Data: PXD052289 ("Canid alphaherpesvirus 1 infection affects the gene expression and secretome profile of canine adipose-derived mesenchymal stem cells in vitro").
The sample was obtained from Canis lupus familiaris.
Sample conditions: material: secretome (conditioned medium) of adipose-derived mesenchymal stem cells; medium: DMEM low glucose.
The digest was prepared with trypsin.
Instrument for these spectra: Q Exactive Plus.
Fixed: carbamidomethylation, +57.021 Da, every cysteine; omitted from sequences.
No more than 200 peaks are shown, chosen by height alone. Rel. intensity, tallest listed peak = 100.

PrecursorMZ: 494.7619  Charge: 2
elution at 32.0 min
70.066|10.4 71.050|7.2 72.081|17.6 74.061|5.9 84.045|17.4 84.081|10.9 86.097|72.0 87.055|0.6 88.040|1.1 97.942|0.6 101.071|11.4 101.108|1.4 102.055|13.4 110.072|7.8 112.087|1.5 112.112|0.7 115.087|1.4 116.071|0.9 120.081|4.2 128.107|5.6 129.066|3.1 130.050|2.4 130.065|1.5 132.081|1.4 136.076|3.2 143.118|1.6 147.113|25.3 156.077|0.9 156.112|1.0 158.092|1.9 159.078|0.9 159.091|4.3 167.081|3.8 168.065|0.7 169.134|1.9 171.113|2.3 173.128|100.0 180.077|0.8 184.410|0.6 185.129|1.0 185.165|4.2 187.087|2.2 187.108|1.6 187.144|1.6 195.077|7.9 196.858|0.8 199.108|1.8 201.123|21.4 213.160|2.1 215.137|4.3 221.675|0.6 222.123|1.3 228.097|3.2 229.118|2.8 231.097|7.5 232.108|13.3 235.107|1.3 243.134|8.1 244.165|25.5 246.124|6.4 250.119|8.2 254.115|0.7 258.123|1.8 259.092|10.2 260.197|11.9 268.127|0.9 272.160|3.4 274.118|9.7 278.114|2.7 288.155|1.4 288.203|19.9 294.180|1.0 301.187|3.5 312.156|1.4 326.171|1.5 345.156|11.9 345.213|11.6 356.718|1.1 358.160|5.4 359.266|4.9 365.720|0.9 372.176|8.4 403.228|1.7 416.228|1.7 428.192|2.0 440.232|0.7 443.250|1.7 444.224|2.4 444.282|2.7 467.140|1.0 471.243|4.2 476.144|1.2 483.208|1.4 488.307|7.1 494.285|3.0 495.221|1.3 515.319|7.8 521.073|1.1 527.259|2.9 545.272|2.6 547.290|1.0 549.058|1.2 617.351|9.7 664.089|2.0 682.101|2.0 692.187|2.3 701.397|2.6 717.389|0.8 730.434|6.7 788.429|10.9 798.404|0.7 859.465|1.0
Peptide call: EELEEVIK
Estimated confidence: very high, 98%
Formula: C43H73N9O17
Monoisotopic mass: 987.5124 Da
Precursor error: -3.2 ppm
Matched intensity: 35%
Cleavages seen: 6 of 7
Neutral mass: 987.509 Da
Order not fixed by the main ion series: none
Fragment annotation: 86.10 -> imm(L/I) | 147.11 -> y1 | 72.08 -> imm(V) | 84.05 -> imm(E-18) | 102.06 -> a1 | 260.20 -> y2 | 84.08 -> imm(K-17) | 259.09 -> b2 | 617.35 -> y5 | 372.18 -> b3 | 231.10 -> a2 | 488.31 -> y4 | 730.43 -> y6 | 358.16 -> internal EEV | 359.27 -> y3 | 471.24 -> internal LEEV | 483.21 -> b4-18 | 101.11 -> imm(K) | 356.72 -> y6-18^2 | 365.72 -> y6^2